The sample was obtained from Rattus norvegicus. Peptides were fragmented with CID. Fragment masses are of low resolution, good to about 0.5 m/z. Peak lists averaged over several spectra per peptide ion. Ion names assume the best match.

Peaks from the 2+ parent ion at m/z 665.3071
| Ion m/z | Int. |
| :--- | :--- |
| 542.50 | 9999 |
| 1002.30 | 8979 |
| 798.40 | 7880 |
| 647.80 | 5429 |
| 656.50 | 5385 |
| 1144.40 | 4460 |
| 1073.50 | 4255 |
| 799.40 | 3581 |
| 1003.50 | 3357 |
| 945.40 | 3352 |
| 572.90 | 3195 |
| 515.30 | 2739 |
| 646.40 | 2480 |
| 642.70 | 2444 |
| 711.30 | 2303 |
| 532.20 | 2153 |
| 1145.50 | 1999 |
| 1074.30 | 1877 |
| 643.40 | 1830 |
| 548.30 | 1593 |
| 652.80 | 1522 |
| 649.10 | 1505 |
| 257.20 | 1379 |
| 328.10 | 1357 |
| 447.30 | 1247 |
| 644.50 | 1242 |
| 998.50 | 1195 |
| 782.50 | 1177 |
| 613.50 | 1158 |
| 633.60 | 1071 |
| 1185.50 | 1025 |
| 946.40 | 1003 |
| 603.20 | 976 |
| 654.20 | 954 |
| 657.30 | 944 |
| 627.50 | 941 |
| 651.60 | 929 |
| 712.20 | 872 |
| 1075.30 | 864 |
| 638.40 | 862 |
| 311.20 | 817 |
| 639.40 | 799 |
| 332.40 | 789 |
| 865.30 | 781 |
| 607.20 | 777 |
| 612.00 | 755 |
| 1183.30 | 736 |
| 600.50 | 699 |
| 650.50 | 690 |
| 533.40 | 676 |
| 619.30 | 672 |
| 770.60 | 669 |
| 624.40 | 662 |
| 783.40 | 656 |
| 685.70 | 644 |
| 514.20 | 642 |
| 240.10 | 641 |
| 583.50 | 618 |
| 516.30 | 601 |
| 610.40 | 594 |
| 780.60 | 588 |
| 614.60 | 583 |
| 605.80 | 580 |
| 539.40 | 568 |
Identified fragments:
* 332.40 = y3
* 447.30 = y4
* 548.30 = y5
* 711.30 = y6
* 798.40 = y7
* 945.40 = y8
* 1002.30 = y9
* 1073.50 = y10
* 1144.40 = y11
* 572.90 = y11++
* 257.20 = b3
* 328.10 = b4
* 532.20 = b6
* 619.30 = b7
* 782.50 = b8
* 998.50 = b10
* 1183.30 = b12
* 240.10 = b3-NH3
* 311.20 = b4-NH3
* 514.20 = b6-H2O
* 515.30 = b6-NH3
* 865.30 = b9-H2O
* 656.50 = precursor-H2O++
* 516.30 = b6-NH3 13C
* 712.20 = y6 13C
* 783.40 = b8 13C
* 799.40 = y7 13C
* 946.40 = y8 13C
* 1074.30 = y10 13C
* 1145.50 = y11 13C
Assignment: GQAAGFSYTDANK
Confidence: 99%
Alternative assignments: none
Molecular formula: C57H84N16O21
Theoretical neutral mass: 1328.5997 Da
Matched intensity: 58%
Species: Rattus norvegicus
Residues the ladder does not order: G1-Q2, A11-N12